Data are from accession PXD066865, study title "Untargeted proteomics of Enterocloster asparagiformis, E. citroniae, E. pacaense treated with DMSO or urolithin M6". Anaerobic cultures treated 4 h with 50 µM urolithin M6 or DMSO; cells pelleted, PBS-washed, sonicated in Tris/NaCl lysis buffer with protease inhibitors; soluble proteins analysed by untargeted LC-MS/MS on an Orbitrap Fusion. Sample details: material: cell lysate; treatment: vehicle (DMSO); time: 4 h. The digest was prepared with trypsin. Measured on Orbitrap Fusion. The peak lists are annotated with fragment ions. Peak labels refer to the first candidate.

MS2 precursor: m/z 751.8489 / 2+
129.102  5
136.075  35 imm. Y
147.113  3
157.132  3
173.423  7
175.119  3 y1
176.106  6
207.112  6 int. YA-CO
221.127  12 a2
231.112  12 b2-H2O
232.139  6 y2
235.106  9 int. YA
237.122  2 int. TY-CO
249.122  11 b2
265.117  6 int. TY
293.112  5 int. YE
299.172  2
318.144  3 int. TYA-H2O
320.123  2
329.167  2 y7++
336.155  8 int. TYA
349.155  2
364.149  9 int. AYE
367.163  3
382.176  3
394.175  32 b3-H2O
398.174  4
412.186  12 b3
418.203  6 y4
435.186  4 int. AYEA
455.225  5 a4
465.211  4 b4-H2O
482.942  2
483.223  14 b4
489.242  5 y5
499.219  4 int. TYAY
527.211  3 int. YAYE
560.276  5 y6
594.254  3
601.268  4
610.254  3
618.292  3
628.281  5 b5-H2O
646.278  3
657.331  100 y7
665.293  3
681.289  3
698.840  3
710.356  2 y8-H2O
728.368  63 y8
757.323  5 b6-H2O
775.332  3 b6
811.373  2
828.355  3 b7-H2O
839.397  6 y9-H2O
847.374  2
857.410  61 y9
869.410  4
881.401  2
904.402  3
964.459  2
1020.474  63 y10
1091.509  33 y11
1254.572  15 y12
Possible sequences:
* FTYAYEAPAAGEGR 0.99
PTMs: none | Chemical formula: C68H95N17O22 | Calculated monoisotopic mass: 1501.6838 Da | Precursor mass error: -0.3 ppm | Matched intensity: 88% | Backbone bonds with an ion: 11 of 13 | Taxon: Enterocloster citroniae